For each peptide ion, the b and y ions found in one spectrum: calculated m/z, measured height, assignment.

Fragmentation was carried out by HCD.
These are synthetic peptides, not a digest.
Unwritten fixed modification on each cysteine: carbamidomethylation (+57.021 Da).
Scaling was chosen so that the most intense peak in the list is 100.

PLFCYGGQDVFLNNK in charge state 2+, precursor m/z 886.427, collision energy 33
[147.113,19] [y1],
[211.144,100] [b2],
[261.156,42] [y2],
[358.213,22] [b3],
[375.199,48] [y3],
[488.283,33] [y4],
[518.243,18] [b4],
[635.351,47] [y5],
[734.420,16] [y6],
[738.328,12] [b6],
[849.446,12] [y7],
[1034.526,15] [y9],
[1038.435,28] [b9],
[1091.548,39] [y10],
[1137.503,14] [b10],
[1254.611,32] [y11],
[1414.642,17] [y12],
[1561.710,23] [y13]

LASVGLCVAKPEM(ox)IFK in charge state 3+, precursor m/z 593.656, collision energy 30
[147.113,31] [y1],
[185.128,63] [b2],
[204.136,4] [y3(2+)],
[272.160,14] [b3],
[294.181,14] [y2],
[541.334,9] [b6],
[554.301,8] [y4],
[619.817,17] [y10(2+)],
[676.359,8] [y11(2+)],
[704.870,80] [y12(2+)],
[743.394,7] [b14(2+)],
[754.404,22] [y13(2+)],
[780.396,27] [y6],
[797.920,100] [y14(2+)],
[833.439,50] [y15(2+)],
[979.528,15] [y8],
[1078.597,10] [y9],
[1238.627,8] [y10]

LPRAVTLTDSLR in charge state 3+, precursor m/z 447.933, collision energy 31
[175.119,16] [y1],
[219.645,1] [b4(2+)],
[269.179,1] [b5(2+)],
[288.203,6] [y2],
[296.158,3] [y5(2+)],
[319.703,4] [b6(2+)],
[367.245,4] [b3],
[375.235,53] [y3],
[438.282,8] [b4],
[490.262,61] [y4],
[537.351,23] [b5],
[566.328,3] [y10(2+)],
[591.310,100] [y5],
[614.854,35] [y11(2+)],
[638.398,54] [b6],
[704.394,18] [y6],
[751.482,18] [b7],
[805.441,7] [y7]

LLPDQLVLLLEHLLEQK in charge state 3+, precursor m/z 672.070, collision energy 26
[147.113,1] [y1],
[227.175,11] [b2],
[275.171,2] [y2],
[384.224,1] [y6(2+)],
[404.214,1] [y3],
[505.287,1] [y8(2+)],
[517.298,1] [y4],
[618.372,1] [y10(2+)],
[630.382,1] [y5],
[667.906,2] [y11(2+)],
[692.914,1] [b12(2+)],
[724.448,2] [y12(2+)],
[767.441,1] [y6],
[779.466,2] [b7],
[788.477,5] [y13(2+)],
[845.991,4] [y14(2+)],
[892.550,1] [b8],
[894.517,100] [y15(2+)],
[896.484,2] [y7],
[951.059,1] [y16(2+)],
[1009.568,1] [y8],
[1122.652,2] [y9],
[1235.736,2] [y10],
[1334.804,1] [y11]

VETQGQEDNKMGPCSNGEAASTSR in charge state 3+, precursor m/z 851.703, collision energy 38
[175.119,11] [y1],
[229.118,63] [b2],
[262.151,7] [y2],
[330.166,9] [b3],
[363.199,10] [y3],
[450.231,23] [y4],
[521.268,21] [y5],
[592.305,46] [y6],
[618.767,10] [y12(2+)],
[721.348,14] [y7],
[776.846,8] [y15(2+)],
[778.369,40] [y8],
[833.867,12] [y16(2+)],
[892.412,23] [y9],
[955.902,7] [y18(2+)],
[979.444,41] [y10],
[1048.442,12] [y20(2+)],
[1139.475,16] [y11],
[1236.527,36] [y12],
[1293.549,100] [y13],
[1424.589,40] [y14],
[1552.684,4] [y15]

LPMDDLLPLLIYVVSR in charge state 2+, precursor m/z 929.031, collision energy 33
[175.119,2] [y1],
[211.144,9] [b2],
[262.151,2] [y2],
[361.219,2] [y3],
[457.212,5] [b4],
[460.288,2] [y4],
[530.332,1] [y9(2+)],
[572.238,22] [b5],
[623.351,6] [y5],
[685.323,18] [b6],
[736.435,5] [y6],
[798.407,4] [b7],
[849.519,5] [y7],
[872.489,2] [y15(2+)],
[895.459,1] [b8],
[962.603,2] [y8],
[1008.543,1] [b9],
[1059.656,100] [y9],
[1121.627,1] [b10],
[1172.740,19] [y10],
[1285.824,7] [y11],
[1400.851,5] [y12],
[1515.878,7] [y13],
[1646.919,7] [y14],
[1743.971,1] [y15]

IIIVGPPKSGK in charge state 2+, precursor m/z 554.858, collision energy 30
[147.113,18] [y1],
[227.175,85] [b2],
[291.166,2] [y3],
[307.187,1] [y6(2+)],
[335.698,10] [y7(2+)],
[340.259,34] [b3],
[385.232,8] [y8(2+)],
[439.328,4] [b4],
[441.774,28] [y9(2+)],
[496.349,2] [b5],
[498.316,7] [y10(2+)],
[516.314,5] [y5],
[613.367,43] [y6],
[670.388,100] [y7],
[769.457,65] [y8],
[882.541,67] [y9],
[995.625,4] [y10]

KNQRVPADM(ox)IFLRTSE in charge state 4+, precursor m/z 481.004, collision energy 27
[148.060,10] [y1],
[235.092,2] [y2],
[243.145,1] [b2],
[303.166,1] [y5(2+)],
[303.835,1] [b8(3+)],
[313.690,2] [b5(2+)],
[336.140,1] [y3],
[352.847,16] [b9(3+)],
[362.217,1] [b6(2+)],
[376.701,7] [y6(2+)],
[397.735,4] [b7(2+)],
[433.243,1] [y7(2+)],
[455.249,48] [b8(2+)],
[492.241,16] [y4],
[527.305,1] [b4],
[528.766,100] [b9(2+)],
[562.975,3] [b14(3+)],
[585.308,56] [b10(2+)],
[591.986,9] [b15(3+)],
[605.325,73] [y5],
[658.843,4] [b11(2+)],
[752.394,42] [y6],
[865.478,5] [y7],
[909.490,1] [b8],
[1056.526,1] [b9]

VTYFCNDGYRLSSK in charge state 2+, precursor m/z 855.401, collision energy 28
[147.113,7] [y1],
[201.123,14] [b2],
[234.145,13] [y2],
[321.177,11] [y3],
[364.187,10] [b3],
[434.261,7] [y4],
[511.255,5] [b4],
[590.362,10] [y5],
[600.277,13] [y10(2+)],
[671.286,3] [b5],
[673.812,49] [y11(2+)],
[753.425,5] [y6],
[755.343,100] [y12(2+)],
[805.867,53] [y13(2+)],
[810.447,40] [y7],
[900.356,11] [b7],
[925.474,11] [y8],
[1039.517,26] [y9],
[1199.547,51] [y10],
[1276.542,7] [b10],
[1346.616,39] [y11],
[1389.626,6] [b11],
[1476.658,9] [b12],
[1509.679,20] [y12],
[1563.690,6] [b13]

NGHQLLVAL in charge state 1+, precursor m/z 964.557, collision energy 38
[172.072,2] [b2],
[309.131,91] [b3],
[437.189,100] [b4],
[550.273,66] [b5],
[663.357,19] [b6]

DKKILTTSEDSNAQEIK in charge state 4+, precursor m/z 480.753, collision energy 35
[147.113,100] [y1],
[244.129,11] [b2],
[259.153,2] [y4(2+)],
[260.197,34] [y2],
[294.671,4] [y5(2+)],
[350.224,2] [b6(2+)],
[372.224,10] [b3],
[389.239,20] [y3],
[400.747,2] [b7(2+)],
[406.879,3] [b11(3+)],
[444.263,10] [b8(2+)],
[468.572,3] [b13(3+)],
[485.308,14] [b4],
[508.785,13] [b9(2+)],
[517.298,30] [y4],
[566.298,35] [b10(2+)],
[588.335,30] [y5],
[598.392,5] [b5],
[609.814,7] [b11(2+)],
[666.836,5] [b12(2+)],
[699.440,3] [b6],
[702.354,15] [b13(2+)],
[702.378,15] [y6],
[800.488,4] [b7]

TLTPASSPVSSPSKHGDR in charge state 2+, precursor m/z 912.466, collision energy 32
[175.119,15] [y1],
[215.139,22] [b2],
[316.187,13] [b3],
[347.167,10] [y3],
[484.226,8] [y4],
[583.799,15] [y11(2+)],
[627.315,12] [y12(2+)],
[658.341,6] [b7],
[670.831,6] [y13(2+)],
[754.876,100] [y15(2+)],
[796.406,22] [y7],
[805.400,26] [y16(2+)],
[883.438,11] [y8],
[970.470,19] [y9],
[1166.591,58] [y11],
[1253.623,19] [y12],
[1340.655,17] [y13],
[1508.745,24] [y15]

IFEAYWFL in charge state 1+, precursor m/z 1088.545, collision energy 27
[261.160,54] [b2],
[279.170,20] [y2],
[390.202,71] [b3],
[461.239,100] [b4],
[465.250,17] [y3],
[624.303,54] [b5],
[810.382,85] [b6],
[957.451,39] [b7]